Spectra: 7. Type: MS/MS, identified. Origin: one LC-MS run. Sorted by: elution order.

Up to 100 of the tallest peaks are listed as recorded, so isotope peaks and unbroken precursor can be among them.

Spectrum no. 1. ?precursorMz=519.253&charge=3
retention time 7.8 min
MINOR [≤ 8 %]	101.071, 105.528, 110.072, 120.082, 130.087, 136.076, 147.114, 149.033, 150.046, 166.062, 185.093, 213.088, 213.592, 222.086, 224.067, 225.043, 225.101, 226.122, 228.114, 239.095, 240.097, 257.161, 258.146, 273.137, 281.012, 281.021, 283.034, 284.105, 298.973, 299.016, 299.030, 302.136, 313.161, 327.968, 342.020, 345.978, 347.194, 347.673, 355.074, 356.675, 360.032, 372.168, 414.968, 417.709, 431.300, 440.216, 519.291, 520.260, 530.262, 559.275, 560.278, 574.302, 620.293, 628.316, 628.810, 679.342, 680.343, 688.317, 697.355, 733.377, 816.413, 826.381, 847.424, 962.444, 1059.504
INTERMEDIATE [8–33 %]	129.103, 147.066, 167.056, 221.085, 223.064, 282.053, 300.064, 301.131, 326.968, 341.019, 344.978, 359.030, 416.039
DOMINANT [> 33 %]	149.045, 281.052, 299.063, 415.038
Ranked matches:
- YHPDINKEPDAEK, probability 90%
Calculated monoisotopic mass: 1554.7314 Da; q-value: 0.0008; Taxon: Saccharomyces cerevisiae; Observed mass: 1554.737 Da; Order not fixed by the main ion series: Y1-H2, P3-N6, P9-D10, A11-E12
Assigned peaks: H immonium = 110.07, y1-H2O = 129.10, y1-NH3 = 130.09, Y immonium = 136.08, y1 = 147.11, y2-H2O = 258.15, a2 = 273.14, b2 = 301.13, b2 isotope = 302.14, y3 = 347.19, y5 = 559.28, y5 isotope = 560.28, y11^2+ = 628.32, y6 = 688.32, y7 = 816.41

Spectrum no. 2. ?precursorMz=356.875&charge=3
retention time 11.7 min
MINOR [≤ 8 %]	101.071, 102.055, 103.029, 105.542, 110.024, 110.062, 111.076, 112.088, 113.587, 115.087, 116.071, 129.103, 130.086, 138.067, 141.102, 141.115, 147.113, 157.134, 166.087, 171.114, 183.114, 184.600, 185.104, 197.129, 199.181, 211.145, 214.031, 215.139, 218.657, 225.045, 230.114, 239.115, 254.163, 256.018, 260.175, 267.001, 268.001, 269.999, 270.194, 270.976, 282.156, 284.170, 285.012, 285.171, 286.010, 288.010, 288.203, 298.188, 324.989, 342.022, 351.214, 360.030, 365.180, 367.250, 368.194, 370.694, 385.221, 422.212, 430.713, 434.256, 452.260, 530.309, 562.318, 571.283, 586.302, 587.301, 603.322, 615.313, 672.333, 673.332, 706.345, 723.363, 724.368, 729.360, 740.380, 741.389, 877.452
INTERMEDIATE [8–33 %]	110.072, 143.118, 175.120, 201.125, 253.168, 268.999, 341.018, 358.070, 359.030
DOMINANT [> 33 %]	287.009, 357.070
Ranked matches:
- AVILTGETHK, probability 98%
Calculated monoisotopic mass: 1067.5975 Da; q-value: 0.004; Taxon: Saccharomyces cerevisiae; Observed mass: 1067.603 Da; Order not fixed by the main ion series: A1-V2, G6-E7
Assigned peaks: E immonium = 102.06, H immonium = 110.07, H immonium isotope = 111.08, y1-H2O = 129.10, y1-NH3 = 130.09, a2 = 143.12, y1 = 147.11, b2 = 171.11, y3-NH3^2+ = 184.60, y2 = 284.17, y3-NH3 = 368.19, y3 = 385.22, y5 = 571.28, y6 = 672.33, y6 isotope = 673.33

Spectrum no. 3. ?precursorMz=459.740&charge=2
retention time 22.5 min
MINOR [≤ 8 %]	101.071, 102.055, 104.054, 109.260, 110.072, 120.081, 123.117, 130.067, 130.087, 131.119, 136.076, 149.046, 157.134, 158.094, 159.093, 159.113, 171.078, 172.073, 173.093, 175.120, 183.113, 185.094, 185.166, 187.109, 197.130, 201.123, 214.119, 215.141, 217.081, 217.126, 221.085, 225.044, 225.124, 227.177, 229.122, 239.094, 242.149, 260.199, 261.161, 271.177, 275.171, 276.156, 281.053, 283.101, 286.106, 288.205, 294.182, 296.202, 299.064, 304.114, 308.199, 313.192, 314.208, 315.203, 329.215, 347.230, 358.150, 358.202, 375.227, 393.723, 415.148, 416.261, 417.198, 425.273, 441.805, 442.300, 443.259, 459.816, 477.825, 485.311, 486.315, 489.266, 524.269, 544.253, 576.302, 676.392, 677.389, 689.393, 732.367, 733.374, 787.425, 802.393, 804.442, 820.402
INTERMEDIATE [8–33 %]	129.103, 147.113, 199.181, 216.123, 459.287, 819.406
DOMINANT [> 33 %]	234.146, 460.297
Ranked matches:
- VSGWNVEK, probability 99%
Calculated monoisotopic mass: 917.4607 Da; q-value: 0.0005; Taxon: Saccharomyces cerevisiae; Observed mass: 917.465 Da; Order not fixed by the main ion series: G3-W4
Assigned peaks: E immonium = 102.06, y1-H2O = 129.10, y1-NH3 = 130.09, y1 = 147.11, W immonium = 159.09, a2 = 159.11, b2 = 187.11, y2 = 276.16, y3-NH3 = 358.20, y3 = 375.23, y4 = 489.27, b5 = 544.25, y6 = 732.37, y6 isotope = 733.37, y7 = 819.41

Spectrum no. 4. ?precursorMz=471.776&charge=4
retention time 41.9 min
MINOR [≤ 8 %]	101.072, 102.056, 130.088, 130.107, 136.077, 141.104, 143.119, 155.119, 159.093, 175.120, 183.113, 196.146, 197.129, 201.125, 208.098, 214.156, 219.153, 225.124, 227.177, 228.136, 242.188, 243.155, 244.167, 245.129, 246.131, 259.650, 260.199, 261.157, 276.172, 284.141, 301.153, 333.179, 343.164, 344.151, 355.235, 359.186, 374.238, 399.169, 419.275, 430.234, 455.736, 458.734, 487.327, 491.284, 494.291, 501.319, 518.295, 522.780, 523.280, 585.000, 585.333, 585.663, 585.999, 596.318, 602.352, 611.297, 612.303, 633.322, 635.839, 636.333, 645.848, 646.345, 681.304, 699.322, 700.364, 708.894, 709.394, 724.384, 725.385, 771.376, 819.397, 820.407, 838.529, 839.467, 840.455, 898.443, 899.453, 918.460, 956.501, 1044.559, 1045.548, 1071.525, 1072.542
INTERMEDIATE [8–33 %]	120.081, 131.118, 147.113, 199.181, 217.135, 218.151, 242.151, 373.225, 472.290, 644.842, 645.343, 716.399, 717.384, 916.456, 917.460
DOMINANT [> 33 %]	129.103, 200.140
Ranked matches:
- LQLLKPFKPWDGKDAK, probability 99%
Calculated monoisotopic mass: 1883.0669 Da; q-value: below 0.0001; Taxon: Saccharomyces cerevisiae; Observed mass: 1883.075 Da; Order not fixed by the main ion series: L1-Q2, G12-K13
Assigned peaks: Q immonium = 101.07, F immonium = 120.08, y1-H2O = 129.10, y1-NH3 = 130.09, y1-H2O isotope = 130.11, y1 = 147.11, W immonium = 159.09, y2-H2O = 200.14, y2-NH3 = 201.13, a2 = 214.16, y2 = 218.15, y2 isotope = 219.15, b2-NH3 = 225.12, b2 = 242.15, b2 isotope = 243.16, y5^2+ = 259.65, DGK internal = 301.15, y3 = 333.18, b3 = 355.24, KPF internal = 373.23, PWD internal = 399.17, y11^3+ = 430.23, y8^2+ = 458.73, KPFK internal = 501.32, y5 = 518.30, y9^2+ = 522.78, y9^2+ isotope = 523.28, y10^2+ = 596.32, y6 = 633.32, y11-H2O^2+ = 635.84, y11-NH3^2+ = 636.33, y11^2+ = 644.84, y11^2+ isotope = 645.34, y11^2+ 2nd isotope = 645.85, y11^2+ 3rd isotope = 646.35, y12-NH3^2+ = 700.36, y12^2+ = 708.89, y12^2+ isotope = 709.39, y7 = 819.40, y7 isotope = 820.41, y8-H2O = 898.44, y8-H2O isotope = 899.45, y8 = 916.46, y8 isotope = 917.46, y8 2nd isotope = 918.46, y9 = 1044.56

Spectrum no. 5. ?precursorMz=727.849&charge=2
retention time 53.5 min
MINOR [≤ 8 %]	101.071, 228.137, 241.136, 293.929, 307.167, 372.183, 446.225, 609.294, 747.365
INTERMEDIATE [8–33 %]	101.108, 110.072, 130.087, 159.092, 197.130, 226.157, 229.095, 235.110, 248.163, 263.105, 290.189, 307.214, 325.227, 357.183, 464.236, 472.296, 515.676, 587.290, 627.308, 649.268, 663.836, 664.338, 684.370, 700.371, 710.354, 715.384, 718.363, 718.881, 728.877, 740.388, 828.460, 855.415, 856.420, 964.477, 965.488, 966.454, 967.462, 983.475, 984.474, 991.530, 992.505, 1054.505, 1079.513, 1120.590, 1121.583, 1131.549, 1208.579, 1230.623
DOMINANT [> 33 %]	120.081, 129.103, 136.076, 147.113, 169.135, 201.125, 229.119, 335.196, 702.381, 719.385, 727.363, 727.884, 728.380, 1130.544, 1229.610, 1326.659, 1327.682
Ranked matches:
- DLFDFDPNDKTK, probability 99%
Calculated monoisotopic mass: 1453.6725 Da; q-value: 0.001; Taxon: Saccharomyces cerevisiae; Observed mass: 1453.683 Da; Order not fixed by the main ion series: D1-L2, F5-D6, P7-K10
Assigned peaks: K immonium = 101.11, F immonium = 120.08, y1-H2O = 129.10, y1-NH3 = 130.09, y1 = 147.11, a2 = 201.13, b2 = 229.12, y2 = 248.16, y6-H2O = 684.37, y6 = 702.38, y8 = 964.48, y8 isotope = 965.49, y9 = 1079.51

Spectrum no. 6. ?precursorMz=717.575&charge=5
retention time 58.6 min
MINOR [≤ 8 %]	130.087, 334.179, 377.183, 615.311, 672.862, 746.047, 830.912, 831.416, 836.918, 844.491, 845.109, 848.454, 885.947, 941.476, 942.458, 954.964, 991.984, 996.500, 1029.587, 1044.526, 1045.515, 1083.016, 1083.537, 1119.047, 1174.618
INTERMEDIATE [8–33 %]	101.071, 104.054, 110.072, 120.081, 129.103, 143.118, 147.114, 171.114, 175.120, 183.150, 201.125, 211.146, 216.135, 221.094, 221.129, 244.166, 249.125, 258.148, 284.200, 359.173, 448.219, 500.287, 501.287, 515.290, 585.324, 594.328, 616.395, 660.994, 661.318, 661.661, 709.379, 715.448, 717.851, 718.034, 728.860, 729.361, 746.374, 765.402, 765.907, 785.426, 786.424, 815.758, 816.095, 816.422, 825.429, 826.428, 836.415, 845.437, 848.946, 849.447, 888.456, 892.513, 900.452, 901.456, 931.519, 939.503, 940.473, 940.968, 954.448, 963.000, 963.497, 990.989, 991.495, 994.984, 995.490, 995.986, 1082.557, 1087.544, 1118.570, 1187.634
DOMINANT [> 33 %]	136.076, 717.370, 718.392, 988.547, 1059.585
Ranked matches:
- VALVGDAAHTTHPLAGQGLNMGQTDVHGLVYALEK, probability 90%
Calculated monoisotopic mass: 3582.8253 Da; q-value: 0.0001; Taxon: Saccharomyces cerevisiae; Observed mass: 3582.839 Da; Order not fixed by the main ion series: V1-A2, V4-G18, L19-N20, G22-Q23, T24-V26, G28-E34
Assigned peaks: Q immonium = 101.07, M immonium = 104.05, H immonium = 110.07, y1-H2O = 129.10, y1-NH3 = 130.09, Y immonium = 136.08, a2 = 143.12, y1 = 147.11, b2 = 171.11, y2-H2O = 258.15, b3 = 284.20, VYA internal = 334.18, LNM internal = 359.17, y9^2+ = 515.29, y12^2+ = 672.86, y14^2+ = 765.40, y14^2+ isotope = 765.91, y15^2+ = 830.91, y15^2+ isotope = 831.42, b18^2+ = 848.95, b18^2+ isotope = 849.45, y8 = 892.51, y9 = 1029.59

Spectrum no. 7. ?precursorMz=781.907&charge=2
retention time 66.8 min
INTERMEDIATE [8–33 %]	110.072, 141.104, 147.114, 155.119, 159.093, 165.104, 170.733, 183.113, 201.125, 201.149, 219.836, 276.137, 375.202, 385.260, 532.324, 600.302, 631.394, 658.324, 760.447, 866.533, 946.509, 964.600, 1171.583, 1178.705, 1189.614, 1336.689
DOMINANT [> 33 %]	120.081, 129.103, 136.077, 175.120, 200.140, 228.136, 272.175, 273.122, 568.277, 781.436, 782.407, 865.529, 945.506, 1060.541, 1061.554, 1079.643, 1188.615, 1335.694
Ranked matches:
- NLFQDGQEVFLPR, probability 99%
Calculated monoisotopic mass: 1561.7889 Da; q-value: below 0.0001; Taxon: Saccharomyces cerevisiae; Observed mass: 1561.799 Da; Order not fixed by the main ion series: N1-L2, G6-Q7
Assigned peaks: F immonium = 120.08, y1 = 175.12, a2 = 200.14, b2 = 228.14, y2 = 272.18, FQ internal = 276.14, b3 = 375.20, y3 = 385.26, y4 = 532.32, y5 = 631.39, y6 = 760.45, y8 = 945.51, y8 isotope = 946.51, y9 = 1060.54, y9 isotope = 1061.55, y10-NH3 = 1171.58, y10 = 1188.62, y10 isotope = 1189.61, y11 = 1335.69, y11 isotope = 1336.69

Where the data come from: Origin (species): Saccharomyces cerevisiae. Sample details: material: mitochondria; genotype: fmp40 deletion; method: Orbitrap Exploris 480, DDA positive mode. Proteolysis was carried out with trypsin. Method used for fragmentation: HCD.